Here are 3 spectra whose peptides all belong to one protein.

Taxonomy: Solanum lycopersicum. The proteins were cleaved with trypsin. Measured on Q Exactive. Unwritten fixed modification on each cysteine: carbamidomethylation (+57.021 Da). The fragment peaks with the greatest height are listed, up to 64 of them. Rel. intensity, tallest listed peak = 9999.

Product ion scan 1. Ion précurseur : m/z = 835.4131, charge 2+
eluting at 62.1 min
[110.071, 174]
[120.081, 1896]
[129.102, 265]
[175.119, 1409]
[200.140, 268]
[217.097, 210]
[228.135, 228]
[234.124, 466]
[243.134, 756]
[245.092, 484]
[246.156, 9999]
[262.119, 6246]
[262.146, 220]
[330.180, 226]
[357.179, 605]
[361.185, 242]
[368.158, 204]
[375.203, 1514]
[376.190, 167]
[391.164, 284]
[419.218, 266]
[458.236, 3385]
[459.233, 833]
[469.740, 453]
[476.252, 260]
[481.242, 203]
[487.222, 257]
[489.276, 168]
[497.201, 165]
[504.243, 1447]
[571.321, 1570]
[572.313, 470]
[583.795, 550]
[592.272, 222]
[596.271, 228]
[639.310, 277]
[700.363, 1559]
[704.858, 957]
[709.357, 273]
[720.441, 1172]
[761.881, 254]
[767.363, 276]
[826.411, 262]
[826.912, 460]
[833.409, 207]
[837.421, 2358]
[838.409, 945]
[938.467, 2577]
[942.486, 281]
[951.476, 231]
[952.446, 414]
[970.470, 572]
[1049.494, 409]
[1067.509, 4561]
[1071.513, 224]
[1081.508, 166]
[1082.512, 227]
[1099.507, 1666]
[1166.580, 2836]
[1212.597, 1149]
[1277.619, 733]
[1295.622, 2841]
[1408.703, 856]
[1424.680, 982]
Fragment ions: 175.119 -> y1, 246.156 -> y2, 361.185 -> y3, 458.236 -> y4, 571.321 -> y5, 700.363 -> y6, 837.421 -> y7, 419.218 -> y7++, 938.467 -> y8, 469.740 -> y8++, 1067.509 -> y9, 1166.580 -> y10, 583.795 -> y10++, 1295.622 -> y11, 1408.703 -> y12, 704.858 -> y12++, 761.881 -> y13++, 262.119 -> b2, 375.203 -> b3, 504.243 -> b4, 833.409 -> b7, 970.470 -> b8, 1099.507 -> b9, 1212.597 -> b10, 1424.680 -> b12, 1049.494 -> y9-H2O, 1277.619 -> y11-H2O, 639.310 -> y11-H2O++, 245.092 -> b2-NH3, 487.222 -> b4-NH3, 952.446 -> b8-H2O, 1081.508 -> b9-H2O, 234.124 -> a2, 476.252 -> a4, 1071.513 -> a9, 826.411 -> precursor-H2O++, 826.912 -> precursor-NH3++, 200.140 -> internal-NI-CO, 228.135 -> internal-NI, 243.134 -> internal-IE, 357.179 -> internal-NIE, 368.158 -> internal-ETH, 481.242 -> internal-THEI, 497.201 -> internal-ETHE, 110.071 -> immonium H, 120.081 -> immonium F
First choice: FNIEVETHEIPDAR
Probability correct: 0.99
Next best: none

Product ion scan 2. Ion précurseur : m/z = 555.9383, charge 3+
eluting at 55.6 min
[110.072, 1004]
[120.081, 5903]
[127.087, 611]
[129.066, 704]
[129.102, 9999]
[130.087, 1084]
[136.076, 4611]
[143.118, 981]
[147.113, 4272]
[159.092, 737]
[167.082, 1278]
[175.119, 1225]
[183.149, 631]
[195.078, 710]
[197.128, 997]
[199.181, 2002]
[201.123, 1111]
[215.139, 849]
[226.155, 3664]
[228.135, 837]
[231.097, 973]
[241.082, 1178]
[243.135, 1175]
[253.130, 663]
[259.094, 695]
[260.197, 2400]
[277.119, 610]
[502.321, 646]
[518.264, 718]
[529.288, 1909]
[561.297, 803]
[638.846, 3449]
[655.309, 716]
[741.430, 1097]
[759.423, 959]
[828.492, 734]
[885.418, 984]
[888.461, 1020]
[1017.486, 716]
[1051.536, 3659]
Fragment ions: 147.113 -> y1, 260.197 -> y2, 502.321 -> y4, 759.423 -> y6, 888.461 -> y7, 1051.536 -> y8, 638.846 -> y10++, 259.094 -> b2, 129.102 -> y1-H2O, 130.087 -> y1-NH3, 241.082 -> b2-H2O, 231.097 -> a2, 518.264 -> internal-PKYE, 136.076 -> immonium Y
First choice: EEMPKYEEQLELK
Probability correct: 0.99
Next best: none

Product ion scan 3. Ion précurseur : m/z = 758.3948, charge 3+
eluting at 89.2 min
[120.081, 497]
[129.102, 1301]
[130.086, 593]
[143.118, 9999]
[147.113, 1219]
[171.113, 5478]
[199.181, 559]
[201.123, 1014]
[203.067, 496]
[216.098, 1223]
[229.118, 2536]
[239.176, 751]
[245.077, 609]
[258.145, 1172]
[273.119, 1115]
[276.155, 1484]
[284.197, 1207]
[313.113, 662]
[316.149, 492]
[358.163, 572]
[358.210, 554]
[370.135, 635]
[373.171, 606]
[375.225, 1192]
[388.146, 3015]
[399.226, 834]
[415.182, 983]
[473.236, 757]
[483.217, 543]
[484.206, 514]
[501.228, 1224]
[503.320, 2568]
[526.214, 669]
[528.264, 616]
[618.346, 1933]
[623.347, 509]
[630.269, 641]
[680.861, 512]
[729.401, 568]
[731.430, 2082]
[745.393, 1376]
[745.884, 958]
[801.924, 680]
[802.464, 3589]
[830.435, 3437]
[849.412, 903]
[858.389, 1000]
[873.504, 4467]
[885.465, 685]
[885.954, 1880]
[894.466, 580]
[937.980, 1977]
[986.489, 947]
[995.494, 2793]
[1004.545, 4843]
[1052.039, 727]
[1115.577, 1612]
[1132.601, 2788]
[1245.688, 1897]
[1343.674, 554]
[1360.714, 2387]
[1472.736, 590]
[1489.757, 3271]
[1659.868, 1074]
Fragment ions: 147.113 -> y1, 276.155 -> y2, 375.225 -> y3, 503.320 -> y4, 618.346 -> y5, 731.430 -> y6, 802.464 -> y7, 873.504 -> y8, 1004.545 -> y9, 1132.601 -> y10, 1245.688 -> y11, 623.347 -> y11++, 1360.714 -> y12, 680.861 -> y12++, 1489.757 -> y13, 801.924 -> y14++, 1659.868 -> y15, 830.435 -> y15++, 894.466 -> y16++, 937.980 -> y17++, 995.494 -> y18++, 1052.039 -> y19++, 171.113 -> b2, 284.197 -> b3, 399.226 -> b4, 129.102 -> y1-H2O, 130.086 -> y1-NH3, 258.145 -> y2-H2O, 1115.577 -> y10-NH3, 1472.736 -> y13-NH3, 885.465 -> y16-H2O++, 885.954 -> y16-NH3++, 986.489 -> y18-H2O++, 143.118 -> a2, 201.123 -> internal-ID-CO, 203.067 -> internal-DS, 216.098 -> internal-SQ, 229.118 -> internal-ID, 245.077 -> internal-ED, 273.119 -> internal-SQG, 316.149 -> internal-IDS, 358.163 -> internal-IED, 388.146 -> internal-DSQG, 415.182 -> internal-GIED
First choice: GLIDSQGIEDLQMAALDKVEK
Probability correct: 0.99
Next best: none

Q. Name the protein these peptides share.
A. ATP synthase 24 kDa subunit, mitochondrial (LOC101262000, A0A494G8J8).

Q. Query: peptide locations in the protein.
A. FNIEVETHEIPDAR (107-120), GLIDSQGIEDLQMAALDKVEK (134-154), EEMPKYEEQLELK (187-199).

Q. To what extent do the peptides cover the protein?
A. 20% coverage, from 48 of 242 residues.